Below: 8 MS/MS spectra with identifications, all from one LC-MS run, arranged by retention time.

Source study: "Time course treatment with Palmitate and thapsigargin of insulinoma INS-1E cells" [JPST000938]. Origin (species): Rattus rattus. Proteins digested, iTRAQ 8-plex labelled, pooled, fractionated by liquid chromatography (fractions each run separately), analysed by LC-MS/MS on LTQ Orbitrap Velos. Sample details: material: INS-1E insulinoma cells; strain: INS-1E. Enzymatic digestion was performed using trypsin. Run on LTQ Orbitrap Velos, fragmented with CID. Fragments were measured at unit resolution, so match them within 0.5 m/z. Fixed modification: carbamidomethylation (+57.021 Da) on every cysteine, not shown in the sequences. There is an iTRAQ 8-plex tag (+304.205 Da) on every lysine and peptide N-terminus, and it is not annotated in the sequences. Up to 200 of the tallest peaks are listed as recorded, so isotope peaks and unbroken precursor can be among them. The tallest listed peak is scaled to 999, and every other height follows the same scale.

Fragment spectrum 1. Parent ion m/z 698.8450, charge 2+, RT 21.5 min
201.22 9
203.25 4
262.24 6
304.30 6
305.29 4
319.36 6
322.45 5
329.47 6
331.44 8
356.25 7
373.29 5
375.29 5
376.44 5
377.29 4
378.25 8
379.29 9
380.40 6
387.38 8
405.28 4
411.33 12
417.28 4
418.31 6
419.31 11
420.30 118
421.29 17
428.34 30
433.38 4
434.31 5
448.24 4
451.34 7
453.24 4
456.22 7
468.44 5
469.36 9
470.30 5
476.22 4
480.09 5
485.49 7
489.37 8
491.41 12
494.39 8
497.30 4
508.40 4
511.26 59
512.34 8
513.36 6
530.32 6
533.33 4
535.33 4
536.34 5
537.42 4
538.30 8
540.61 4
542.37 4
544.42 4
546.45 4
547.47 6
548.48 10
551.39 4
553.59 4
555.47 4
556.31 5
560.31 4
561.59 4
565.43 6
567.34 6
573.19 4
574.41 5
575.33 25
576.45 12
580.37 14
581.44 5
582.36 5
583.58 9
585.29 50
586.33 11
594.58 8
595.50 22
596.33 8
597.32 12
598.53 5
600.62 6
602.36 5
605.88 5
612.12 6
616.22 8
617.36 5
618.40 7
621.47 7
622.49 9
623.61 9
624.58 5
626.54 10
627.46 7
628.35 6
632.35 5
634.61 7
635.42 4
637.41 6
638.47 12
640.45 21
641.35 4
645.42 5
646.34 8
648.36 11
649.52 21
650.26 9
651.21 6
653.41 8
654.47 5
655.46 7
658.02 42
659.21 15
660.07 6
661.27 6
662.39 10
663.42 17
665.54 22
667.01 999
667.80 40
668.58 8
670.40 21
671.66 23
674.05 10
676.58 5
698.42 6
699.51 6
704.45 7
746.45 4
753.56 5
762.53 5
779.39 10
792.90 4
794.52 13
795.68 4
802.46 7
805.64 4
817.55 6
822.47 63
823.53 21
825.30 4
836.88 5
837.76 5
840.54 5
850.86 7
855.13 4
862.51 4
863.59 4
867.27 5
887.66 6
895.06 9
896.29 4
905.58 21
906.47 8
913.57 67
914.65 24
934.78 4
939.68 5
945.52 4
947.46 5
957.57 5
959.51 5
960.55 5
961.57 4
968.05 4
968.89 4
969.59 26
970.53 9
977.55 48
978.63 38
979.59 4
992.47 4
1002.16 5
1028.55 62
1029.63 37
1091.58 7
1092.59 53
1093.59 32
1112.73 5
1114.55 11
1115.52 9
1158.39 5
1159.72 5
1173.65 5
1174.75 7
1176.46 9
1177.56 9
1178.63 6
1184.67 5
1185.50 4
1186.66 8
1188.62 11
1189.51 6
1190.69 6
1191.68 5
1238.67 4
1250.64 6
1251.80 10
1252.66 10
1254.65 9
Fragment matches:
- y4, 428.34
- y5 +M(+15.99), 575.33
- y8 +CIE, 977.55
- b1 +D, 420.30
- b4 +CIE, 822.47
- b5 +M(+15.99), 969.59
- a3, 665.54
- b1 M+1, 421.29
- y5 M+1, 576.45
- b4 M+1, 823.53
- b5 M+1, 970.53
- y8 M+1, 978.63
Assignment: DCIEM(+15.99)PGVR
Est. probability: 90%
Mods: oxidation on M5; Molecular formula: C50[13C]7H97N16[15N]O19S2; Error: -2.8 ppm; Bond coverage: 3 of 8; Neutral mass: 1395.675 Da

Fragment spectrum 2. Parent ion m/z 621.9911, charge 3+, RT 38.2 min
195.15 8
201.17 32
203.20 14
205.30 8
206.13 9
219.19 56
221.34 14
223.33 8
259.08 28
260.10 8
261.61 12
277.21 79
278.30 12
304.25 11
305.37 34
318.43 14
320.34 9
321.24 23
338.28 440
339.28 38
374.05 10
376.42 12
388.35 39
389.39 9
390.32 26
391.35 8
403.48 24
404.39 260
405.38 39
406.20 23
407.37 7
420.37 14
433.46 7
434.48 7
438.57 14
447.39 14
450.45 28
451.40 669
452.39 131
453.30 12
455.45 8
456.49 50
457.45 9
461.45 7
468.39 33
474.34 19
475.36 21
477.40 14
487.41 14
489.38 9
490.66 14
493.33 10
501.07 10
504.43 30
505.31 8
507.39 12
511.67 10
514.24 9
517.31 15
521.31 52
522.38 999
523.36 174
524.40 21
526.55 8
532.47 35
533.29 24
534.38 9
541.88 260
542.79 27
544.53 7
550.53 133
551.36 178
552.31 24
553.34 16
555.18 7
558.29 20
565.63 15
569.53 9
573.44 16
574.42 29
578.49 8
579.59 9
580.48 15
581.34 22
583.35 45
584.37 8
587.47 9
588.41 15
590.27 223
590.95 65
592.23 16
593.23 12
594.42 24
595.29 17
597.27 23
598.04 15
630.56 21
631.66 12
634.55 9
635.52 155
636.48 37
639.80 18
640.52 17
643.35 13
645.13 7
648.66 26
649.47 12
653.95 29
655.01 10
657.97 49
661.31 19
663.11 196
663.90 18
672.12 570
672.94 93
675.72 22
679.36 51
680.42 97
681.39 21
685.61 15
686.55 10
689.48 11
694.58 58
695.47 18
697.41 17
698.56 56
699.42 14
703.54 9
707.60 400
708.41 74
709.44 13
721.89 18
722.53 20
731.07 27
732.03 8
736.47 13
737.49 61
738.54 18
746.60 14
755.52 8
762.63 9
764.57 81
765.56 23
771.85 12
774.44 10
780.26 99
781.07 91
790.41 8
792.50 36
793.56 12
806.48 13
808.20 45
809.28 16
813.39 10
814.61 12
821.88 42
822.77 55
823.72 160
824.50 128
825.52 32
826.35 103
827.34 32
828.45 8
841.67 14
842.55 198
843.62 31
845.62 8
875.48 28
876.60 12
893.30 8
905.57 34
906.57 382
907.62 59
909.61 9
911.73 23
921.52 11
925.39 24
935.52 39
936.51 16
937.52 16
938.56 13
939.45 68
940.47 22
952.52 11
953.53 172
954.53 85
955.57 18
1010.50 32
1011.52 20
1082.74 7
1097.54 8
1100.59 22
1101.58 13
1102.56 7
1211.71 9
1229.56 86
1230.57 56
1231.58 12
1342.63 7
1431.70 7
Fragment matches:
- y1 +K, 451.40
- y2 +A, 522.38
- y3 +L, 635.52
- y4 +E, 764.57
- y5 +M(+15.99), 911.73
- y5^2+, 456.49
- y10^2+, 731.07
- b1 +V, 404.39
- b2 +M(+15.99), 551.36
- b3 +E, 680.42
- b4 +G, 737.49
- b6 +SE, 953.53
- b7 +M(+15.99), 1100.59
- b8 +E, 1229.56
- b9^2+ +L, 672.12
- b10^2+ +A, 707.60
- y2-18, 504.43
- b6-18, 935.52
- b7-18^2+, 541.88
- b9-18^2+, 663.11
- b1 M+1, 405.38
- y1 M+1, 452.39
- y2-18 M+1, 505.31
- b2 M+1, 552.31
- y3 M+1, 636.48
- b3 M+1, 681.39
- b4 M+1, 738.54
- y4 M+1, 765.56
- b6-18 M+1, 936.51
- b6 M+1, 954.53
- b7 M+1, 1101.58
- b8 M+1, 1230.57
Assignment: VM(+15.99)EGSEM(+15.99)ELAK
Est. probability: 99%
Mods: oxidation on M2 and oxidation on M7; Molecular formula: C64[13C]14H134N18[15N]2O27S2; Error: -3.5 ppm; Bond coverage: 9 of 10; Neutral mass: 1862.951 Da

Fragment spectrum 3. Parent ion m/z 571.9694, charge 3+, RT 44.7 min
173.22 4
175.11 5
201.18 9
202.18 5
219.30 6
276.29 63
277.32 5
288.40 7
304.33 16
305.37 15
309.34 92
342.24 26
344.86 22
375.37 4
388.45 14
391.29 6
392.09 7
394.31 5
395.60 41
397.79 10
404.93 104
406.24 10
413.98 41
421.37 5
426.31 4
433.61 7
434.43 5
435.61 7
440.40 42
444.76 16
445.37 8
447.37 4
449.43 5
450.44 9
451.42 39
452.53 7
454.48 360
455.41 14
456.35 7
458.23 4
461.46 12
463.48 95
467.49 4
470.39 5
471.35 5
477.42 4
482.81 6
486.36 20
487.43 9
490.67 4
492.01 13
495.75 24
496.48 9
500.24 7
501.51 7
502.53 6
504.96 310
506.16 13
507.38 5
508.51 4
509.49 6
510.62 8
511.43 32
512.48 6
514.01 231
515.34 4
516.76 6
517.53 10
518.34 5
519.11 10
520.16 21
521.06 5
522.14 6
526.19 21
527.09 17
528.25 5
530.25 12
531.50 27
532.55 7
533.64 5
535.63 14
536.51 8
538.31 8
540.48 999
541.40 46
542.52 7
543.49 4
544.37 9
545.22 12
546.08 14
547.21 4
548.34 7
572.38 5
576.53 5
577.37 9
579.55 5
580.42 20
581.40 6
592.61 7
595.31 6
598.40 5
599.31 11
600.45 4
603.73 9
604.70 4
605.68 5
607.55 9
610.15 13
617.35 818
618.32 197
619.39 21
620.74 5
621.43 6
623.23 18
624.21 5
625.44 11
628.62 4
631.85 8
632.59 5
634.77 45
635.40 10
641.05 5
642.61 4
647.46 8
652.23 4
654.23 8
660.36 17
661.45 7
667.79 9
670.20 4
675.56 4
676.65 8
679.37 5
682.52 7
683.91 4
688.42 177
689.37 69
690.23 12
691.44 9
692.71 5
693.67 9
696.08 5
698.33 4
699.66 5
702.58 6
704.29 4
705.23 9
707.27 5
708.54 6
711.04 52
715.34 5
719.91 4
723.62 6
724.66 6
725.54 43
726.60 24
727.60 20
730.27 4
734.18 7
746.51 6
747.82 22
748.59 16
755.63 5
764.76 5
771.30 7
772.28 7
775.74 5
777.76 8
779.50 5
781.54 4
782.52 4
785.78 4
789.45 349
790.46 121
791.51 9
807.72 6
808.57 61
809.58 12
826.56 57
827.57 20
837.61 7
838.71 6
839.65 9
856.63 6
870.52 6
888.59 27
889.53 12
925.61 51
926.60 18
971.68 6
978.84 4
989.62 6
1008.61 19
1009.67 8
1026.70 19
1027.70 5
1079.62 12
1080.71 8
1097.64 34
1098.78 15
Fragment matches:
- y2 +TR, 276.29
- y5 +PED, 617.35
- y5^2+, 309.34
- y6 +A, 688.42
- y6^2+, 344.86
- y7 +T, 789.45
- y8 +V, 888.59
- b4, 725.54
- b5 +T, 826.56
- b6 +V, 925.61
- b6^2+, 463.48
- b7^2+ +T, 514.01
- b8 +A, 1097.64
- y9-18^2+, 486.36
- b5-18, 808.57
- b5-18^2+, 404.93
- b6-18^2+, 454.48
- b7-18^2+, 504.96
- b8-18^2+, 540.48
- b11-18^2+, 711.04
- y5 M+1, 618.32
- y6 M+1, 689.37
- b4 M+1, 726.60
- y7 M+1, 790.46
- b5-18 M+1, 809.58
- b5 M+1, 827.57
- y8 M+1, 889.53
- b6 M+1, 926.60
- b8 M+1, 1098.78
Assignment: TVGYTVTAPEDTR
Est. probability: 99%
Mods: only the fixed ones; Molecular formula: C67[13C]7H120N19[15N]O26; Error: -1.4 ppm; Bond coverage: 6 of 12; Neutral mass: 1712.886 Da

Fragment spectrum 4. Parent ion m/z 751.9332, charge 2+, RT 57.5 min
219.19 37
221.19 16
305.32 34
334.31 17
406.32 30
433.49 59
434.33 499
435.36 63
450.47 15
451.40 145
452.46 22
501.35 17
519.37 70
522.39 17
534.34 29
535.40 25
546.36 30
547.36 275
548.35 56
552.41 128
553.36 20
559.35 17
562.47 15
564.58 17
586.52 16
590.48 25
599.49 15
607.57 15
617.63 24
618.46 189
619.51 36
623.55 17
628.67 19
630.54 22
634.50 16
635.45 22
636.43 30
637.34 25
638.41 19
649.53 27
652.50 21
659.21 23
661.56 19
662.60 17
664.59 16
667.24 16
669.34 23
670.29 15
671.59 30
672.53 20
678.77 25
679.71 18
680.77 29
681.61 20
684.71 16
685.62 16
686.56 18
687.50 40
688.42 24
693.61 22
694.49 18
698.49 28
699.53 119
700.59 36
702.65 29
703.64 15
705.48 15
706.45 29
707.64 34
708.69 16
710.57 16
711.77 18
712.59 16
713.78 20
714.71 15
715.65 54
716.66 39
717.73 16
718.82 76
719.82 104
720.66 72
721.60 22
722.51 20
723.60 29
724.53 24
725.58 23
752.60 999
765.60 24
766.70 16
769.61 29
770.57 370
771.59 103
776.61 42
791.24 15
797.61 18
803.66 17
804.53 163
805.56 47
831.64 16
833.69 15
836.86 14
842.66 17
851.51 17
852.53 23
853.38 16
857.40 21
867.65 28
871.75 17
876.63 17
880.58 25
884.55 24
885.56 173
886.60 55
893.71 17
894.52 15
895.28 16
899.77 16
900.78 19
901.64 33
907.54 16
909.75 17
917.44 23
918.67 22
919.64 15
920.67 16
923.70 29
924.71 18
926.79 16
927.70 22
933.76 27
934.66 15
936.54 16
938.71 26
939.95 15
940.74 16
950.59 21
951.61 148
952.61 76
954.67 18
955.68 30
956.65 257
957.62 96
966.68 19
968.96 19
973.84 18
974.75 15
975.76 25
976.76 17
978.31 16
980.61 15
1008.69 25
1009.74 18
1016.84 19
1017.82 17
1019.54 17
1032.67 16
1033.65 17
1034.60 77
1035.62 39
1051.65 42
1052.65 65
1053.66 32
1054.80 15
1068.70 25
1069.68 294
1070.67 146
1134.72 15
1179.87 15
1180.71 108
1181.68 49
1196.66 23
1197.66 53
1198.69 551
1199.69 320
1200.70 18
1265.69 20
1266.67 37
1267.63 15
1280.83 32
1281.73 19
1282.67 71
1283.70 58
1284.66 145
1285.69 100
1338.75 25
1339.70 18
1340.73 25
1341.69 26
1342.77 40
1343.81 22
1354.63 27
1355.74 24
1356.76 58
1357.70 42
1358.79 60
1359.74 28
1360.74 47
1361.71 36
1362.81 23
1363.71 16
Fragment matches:
- y1 +K, 451.40
- y2 +T, 552.41
- y3 +F, 699.53
- y4 +A, 770.57
- y5 +D, 885.56
- y6 +A, 956.65
- y7 +I, 1069.68
- b1 +E, 434.33
- b2 +I, 547.36
- b3 +A, 618.46
- b5 +DA, 804.53
- b6 +F, 951.61
- b7 +T, 1052.65
- y7-18, 1051.65
- b7-18, 1034.60
- a1, 406.32
- a2, 519.37
- a3, 590.48
- b1 M+1, 435.36
- y1 M+1, 452.46
- b2 M+1, 548.35
- y2 M+1, 553.36
- b3 M+1, 619.51
- y3 M+1, 700.59
- y4 M+1, 771.59
- b5 M+1, 805.56
- y5 M+1, 886.60
- b6 M+1, 952.61
- y6 M+1, 957.62
- b7-18 M+1, 1035.62
- b7 M+1, 1053.66
- y7 M+1, 1070.67
Assignment: EIADAFTK
Est. probability: 99%
Mods: only the fixed ones; Molecular formula: C54[13C]14H111N15[15N]2O20; Error: -5.5 ppm; Bond coverage: 7 of 7; Neutral mass: 1501.852 Da

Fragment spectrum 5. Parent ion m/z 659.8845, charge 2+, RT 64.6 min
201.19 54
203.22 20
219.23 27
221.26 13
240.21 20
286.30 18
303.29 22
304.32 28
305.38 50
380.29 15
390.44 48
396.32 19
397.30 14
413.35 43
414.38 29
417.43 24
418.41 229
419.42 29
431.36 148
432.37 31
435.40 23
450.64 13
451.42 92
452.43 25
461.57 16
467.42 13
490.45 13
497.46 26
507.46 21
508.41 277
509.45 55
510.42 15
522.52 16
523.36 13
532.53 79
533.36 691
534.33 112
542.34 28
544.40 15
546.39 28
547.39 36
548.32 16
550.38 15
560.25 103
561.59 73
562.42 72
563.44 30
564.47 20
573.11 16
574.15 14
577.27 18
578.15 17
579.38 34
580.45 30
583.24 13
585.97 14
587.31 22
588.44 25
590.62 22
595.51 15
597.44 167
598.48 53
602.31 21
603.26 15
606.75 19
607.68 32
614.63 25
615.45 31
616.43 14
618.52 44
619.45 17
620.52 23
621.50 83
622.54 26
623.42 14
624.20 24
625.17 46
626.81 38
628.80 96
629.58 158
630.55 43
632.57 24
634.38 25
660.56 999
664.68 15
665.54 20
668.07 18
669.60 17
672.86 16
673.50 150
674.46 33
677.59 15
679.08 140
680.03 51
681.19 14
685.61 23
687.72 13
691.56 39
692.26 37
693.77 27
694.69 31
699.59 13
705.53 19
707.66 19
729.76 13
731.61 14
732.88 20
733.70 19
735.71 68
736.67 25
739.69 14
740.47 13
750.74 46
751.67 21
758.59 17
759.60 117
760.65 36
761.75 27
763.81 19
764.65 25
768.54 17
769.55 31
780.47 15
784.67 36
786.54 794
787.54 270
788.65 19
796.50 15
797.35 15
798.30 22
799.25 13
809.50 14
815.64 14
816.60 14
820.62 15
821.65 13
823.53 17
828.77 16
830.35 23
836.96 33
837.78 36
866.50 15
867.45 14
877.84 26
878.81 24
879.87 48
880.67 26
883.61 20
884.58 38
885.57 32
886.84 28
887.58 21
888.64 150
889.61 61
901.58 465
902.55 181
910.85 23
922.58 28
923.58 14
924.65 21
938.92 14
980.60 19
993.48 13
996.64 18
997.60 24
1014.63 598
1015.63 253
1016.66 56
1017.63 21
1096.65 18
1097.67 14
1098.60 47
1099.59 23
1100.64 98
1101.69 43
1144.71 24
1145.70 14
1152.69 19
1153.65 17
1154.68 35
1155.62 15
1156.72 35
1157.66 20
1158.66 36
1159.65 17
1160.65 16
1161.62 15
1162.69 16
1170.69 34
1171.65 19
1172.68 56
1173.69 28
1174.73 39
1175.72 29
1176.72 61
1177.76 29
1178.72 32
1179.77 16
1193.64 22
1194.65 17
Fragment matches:
- y2 +QR, 303.29
- y3 +Q, 431.36
- y4 +E, 560.25
- y5 +L, 673.50
- y6 +I, 786.54
- y7 +D, 901.58
- y7^2+, 451.42
- b1 +L, 418.41
- b2 +D, 533.36
- b4 +IL, 759.60
- b5 +E, 888.64
- b7 +QQ, 1144.71
- y3-18, 413.35
- y4-18, 542.34
- y6-18, 768.54
- y6-17, 769.55
- y7-18, 883.61
- y7-17, 884.58
- a1, 390.44
- a3, 618.52
- b1 M+1, 419.42
- y3 M+1, 432.37
- b2 M+1, 534.33
- y5 M+1, 674.46
- b4 M+1, 760.65
- y6 M+1, 787.54
- b5 M+1, 889.61
- y7 M+1, 902.55
- b7 M+1, 1145.70
Assignment: LDILEQQR
Est. probability: 99%
Mods: only the fixed ones; Molecular formula: C50[13C]7H99N16[15N]O18; Error: -1.1 ppm; Bond coverage: 7 of 7; Neutral mass: 1317.754 Da

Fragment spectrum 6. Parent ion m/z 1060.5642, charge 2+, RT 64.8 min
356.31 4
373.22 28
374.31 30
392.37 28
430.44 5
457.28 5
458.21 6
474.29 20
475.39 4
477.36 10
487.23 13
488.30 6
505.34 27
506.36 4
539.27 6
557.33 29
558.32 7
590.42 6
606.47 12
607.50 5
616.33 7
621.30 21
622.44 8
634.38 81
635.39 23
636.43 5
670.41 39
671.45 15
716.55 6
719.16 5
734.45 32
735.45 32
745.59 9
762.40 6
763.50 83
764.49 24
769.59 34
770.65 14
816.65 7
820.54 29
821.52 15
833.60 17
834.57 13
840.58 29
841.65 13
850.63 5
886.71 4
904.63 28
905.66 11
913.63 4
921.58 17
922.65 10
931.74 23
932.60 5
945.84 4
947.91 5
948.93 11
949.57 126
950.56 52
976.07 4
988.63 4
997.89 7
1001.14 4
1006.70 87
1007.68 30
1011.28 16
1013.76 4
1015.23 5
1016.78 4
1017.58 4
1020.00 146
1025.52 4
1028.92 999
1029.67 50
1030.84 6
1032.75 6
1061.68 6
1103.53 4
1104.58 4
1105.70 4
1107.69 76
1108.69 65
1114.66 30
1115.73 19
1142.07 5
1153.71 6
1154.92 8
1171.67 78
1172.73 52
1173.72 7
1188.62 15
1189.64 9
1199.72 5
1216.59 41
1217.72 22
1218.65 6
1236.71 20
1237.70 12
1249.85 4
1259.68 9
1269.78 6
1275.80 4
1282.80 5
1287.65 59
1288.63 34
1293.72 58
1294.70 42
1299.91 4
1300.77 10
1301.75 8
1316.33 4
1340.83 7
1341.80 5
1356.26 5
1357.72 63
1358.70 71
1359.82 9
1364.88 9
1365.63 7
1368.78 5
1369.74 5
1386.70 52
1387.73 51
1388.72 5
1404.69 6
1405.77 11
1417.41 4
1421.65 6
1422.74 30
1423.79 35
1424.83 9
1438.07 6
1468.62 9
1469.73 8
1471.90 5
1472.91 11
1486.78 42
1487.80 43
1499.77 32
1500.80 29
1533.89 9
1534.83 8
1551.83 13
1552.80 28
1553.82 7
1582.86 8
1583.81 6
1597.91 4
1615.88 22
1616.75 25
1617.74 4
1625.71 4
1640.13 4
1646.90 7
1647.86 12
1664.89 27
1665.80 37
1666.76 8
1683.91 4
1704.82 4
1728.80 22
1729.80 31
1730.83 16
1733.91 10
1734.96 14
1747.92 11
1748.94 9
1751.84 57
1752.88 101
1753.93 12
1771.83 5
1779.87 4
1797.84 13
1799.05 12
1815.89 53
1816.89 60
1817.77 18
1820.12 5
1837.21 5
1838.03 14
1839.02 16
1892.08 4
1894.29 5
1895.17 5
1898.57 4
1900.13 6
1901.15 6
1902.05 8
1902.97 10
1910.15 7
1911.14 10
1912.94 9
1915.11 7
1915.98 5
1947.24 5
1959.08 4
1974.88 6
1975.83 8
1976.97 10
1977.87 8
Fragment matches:
- y3 +PTR, 373.22
- y5 +M(+15.99)T, 621.30
- y6 +I, 734.45
- y8 +AV, 904.63
- y10 +PI, 1114.66
- y11 +G, 1171.67
- y13 +GE, 1357.72
- y14 +E, 1486.78
- y15 +E, 1615.88
- y16 +L, 1728.80
- b1 +S, 392.37
- b2 +L, 505.34
- b3 +E, 634.38
- b4 +E, 763.50
- b5 +G, 820.54
- b6 +E, 949.57
- b7 +G, 1006.70
- b9 +PI, 1216.59
- b10 +A, 1287.65
- b11 +V, 1386.70
- b12 +I, 1499.77
- y13-18^2+, 670.41
- a11, 1358.70
- b2 M+1, 506.36
- y5 M+1, 622.44
- b3 M+1, 635.39
- b4 M+1, 764.49
- b5 M+1, 821.52
- y8 M+1, 905.66
- b6 M+1, 950.56
- b7 M+1, 1007.68
- y10 M+1, 1115.73
- y11 M+1, 1172.73
- b9 M+1, 1217.72
- b10 M+1, 1288.63
- b11 M+1, 1387.73
- y14 M+1, 1487.80
- b12 M+1, 1500.80
- y15 M+1, 1616.75
Assignment: SLEEGEGPIAVIM(+15.99)TPTR
Est. probability: 99%
Mods: oxidation on M13; Molecular formula: C84[13C]7H154N23[15N]O31S; Error: +0.0 ppm; Bond coverage: 12 of 16; Neutral mass: 2119.114 Da

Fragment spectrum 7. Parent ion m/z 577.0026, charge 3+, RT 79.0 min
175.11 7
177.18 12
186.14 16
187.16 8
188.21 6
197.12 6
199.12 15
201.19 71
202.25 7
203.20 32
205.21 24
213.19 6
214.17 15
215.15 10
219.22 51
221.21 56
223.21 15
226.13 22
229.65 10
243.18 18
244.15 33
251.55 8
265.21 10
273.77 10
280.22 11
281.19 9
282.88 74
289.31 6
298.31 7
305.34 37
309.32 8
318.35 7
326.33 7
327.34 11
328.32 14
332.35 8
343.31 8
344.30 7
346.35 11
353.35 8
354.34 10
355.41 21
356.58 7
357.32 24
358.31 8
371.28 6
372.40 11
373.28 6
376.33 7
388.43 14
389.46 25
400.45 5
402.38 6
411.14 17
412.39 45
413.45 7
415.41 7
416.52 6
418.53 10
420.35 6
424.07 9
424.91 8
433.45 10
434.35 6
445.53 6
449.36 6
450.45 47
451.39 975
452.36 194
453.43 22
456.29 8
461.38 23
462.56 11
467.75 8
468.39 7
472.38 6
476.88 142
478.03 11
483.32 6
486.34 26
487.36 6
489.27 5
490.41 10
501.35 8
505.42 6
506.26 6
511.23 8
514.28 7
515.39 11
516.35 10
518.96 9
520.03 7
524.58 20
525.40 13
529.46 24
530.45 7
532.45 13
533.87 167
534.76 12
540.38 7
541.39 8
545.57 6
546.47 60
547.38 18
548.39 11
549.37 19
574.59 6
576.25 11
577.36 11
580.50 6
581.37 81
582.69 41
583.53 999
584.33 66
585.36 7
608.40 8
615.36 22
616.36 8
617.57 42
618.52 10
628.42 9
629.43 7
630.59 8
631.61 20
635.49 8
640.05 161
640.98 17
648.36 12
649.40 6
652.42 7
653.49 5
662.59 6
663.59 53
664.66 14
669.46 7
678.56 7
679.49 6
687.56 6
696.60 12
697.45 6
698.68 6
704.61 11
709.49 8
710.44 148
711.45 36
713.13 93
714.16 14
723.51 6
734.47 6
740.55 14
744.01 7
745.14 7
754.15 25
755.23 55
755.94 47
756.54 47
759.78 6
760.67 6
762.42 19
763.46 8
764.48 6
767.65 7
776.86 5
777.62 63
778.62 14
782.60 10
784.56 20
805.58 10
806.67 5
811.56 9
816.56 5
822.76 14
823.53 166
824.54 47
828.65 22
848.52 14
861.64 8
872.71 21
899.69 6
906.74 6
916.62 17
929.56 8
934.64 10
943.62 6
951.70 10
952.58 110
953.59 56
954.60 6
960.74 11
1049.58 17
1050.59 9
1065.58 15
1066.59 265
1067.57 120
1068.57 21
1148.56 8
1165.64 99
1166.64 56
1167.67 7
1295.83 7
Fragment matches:
- y1 +K, 451.39
- y2^2+ +L, 282.88
- y3 +V, 663.59
- y4 +N, 777.62
- y4^2+, 389.46
- b2 +FE, 581.37
- b3 +E, 710.44
- b4 +L, 823.53
- b4^2+, 412.39
- b5 +E, 952.58
- b5^2+, 476.88
- b6 +N, 1066.59
- b6^2+, 533.87
- b7 +V, 1165.64
- b7^2+, 583.53
- b8^2+ +L, 640.05
- y2-18, 546.47
- y2-18 M+1, 547.38
- y3 M+1, 664.66
- b3 M+1, 711.45
- y4 M+1, 778.62
- b4 M+1, 824.54
- b5 M+1, 953.59
- b6 M+1, 1067.57
- b7 M+1, 1166.64
Assignment: FEELENVLK
Est. probability: 99%
Mods: only the fixed ones; Molecular formula: C65[13C]14H129N17[15N]2O23; Error: -3.4 ppm; Bond coverage: 7 of 8; Neutral mass: 1727.986 Da

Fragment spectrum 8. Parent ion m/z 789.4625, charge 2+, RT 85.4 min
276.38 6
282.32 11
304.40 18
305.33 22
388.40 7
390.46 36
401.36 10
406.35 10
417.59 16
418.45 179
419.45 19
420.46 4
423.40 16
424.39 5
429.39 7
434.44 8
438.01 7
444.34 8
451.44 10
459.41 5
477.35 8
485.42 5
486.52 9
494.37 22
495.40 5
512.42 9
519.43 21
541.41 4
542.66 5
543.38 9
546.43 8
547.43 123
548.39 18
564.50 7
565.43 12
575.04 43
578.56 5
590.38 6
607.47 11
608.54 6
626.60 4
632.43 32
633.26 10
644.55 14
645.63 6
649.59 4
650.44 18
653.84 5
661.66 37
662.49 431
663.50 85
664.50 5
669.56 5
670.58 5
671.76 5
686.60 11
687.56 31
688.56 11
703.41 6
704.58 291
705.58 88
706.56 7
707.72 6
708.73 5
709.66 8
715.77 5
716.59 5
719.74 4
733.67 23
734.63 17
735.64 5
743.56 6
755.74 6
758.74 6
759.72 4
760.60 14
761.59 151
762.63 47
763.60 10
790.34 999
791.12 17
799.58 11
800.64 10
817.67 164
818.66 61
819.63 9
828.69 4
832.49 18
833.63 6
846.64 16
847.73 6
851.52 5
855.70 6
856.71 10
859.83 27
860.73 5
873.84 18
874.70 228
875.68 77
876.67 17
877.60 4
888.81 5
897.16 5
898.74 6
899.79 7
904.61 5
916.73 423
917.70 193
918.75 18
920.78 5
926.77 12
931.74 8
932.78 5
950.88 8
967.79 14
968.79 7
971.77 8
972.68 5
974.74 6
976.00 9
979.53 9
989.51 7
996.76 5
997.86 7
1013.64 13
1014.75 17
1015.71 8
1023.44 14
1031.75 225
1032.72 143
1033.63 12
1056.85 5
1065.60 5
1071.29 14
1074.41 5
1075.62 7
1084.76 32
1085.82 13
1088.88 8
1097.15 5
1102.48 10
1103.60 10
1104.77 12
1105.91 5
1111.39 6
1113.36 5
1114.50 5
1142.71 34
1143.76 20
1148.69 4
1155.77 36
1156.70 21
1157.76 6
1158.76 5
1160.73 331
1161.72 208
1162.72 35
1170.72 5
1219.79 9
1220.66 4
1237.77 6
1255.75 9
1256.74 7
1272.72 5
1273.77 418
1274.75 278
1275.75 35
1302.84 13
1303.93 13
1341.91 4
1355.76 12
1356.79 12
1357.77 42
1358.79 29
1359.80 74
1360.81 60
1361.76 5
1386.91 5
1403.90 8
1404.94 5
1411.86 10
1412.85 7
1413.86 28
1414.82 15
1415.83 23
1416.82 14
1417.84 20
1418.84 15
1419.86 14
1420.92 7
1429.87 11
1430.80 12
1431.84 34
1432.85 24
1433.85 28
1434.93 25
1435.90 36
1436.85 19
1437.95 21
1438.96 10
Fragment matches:
- y3 +FTR, 423.40
- y4 +A, 494.37
- y5 +L, 607.47
- y6 +P, 704.58
- y7 +L, 817.67
- y8 +V, 916.73
- y9 +D, 1031.75
- y10 +E, 1160.73
- b1 +L, 418.45
- b2 +E, 547.43
- b3 +D, 662.49
- b4 +V, 761.59
- b5 +L, 874.70
- b7 +PL, 1084.76
- b8 +A, 1155.77
- b9 +F, 1302.84
- y3-17, 406.35
- y6-18, 686.60
- y6-17, 687.56
- y7-18, 799.58
- y9-18, 1013.64
- y9-17, 1014.75
- y10-18, 1142.71
- b3-18, 644.55
- b5-18, 856.71
- a1, 390.46
- a2, 519.43
- a4, 733.67
- a5, 846.64
- b1 M+1, 419.45
- y3 M+1, 424.39
- y4 M+1, 495.40
- b2 M+1, 548.39
- b3-18 M+1, 645.63
- b3 M+1, 663.50
- y6-17 M+1, 688.56
- y6 M+1, 705.58
- b4 M+1, 762.63
- y7 M+1, 818.66
- b5 M+1, 875.68
- y8 M+1, 917.70
- y9-17 M+1, 1015.71
- y9 M+1, 1032.72
- b7 M+1, 1085.82
- b8 M+1, 1156.70
- y10 M+1, 1161.72
- b9 M+1, 1303.93
Assignment: LEDVLPLAFTR
Est. probability: 99%
Mods: only the fixed ones; Molecular formula: C66[13C]7H120N17[15N]O20; Error: -1.7 ppm; Bond coverage: 9 of 10; Neutral mass: 1576.910 Da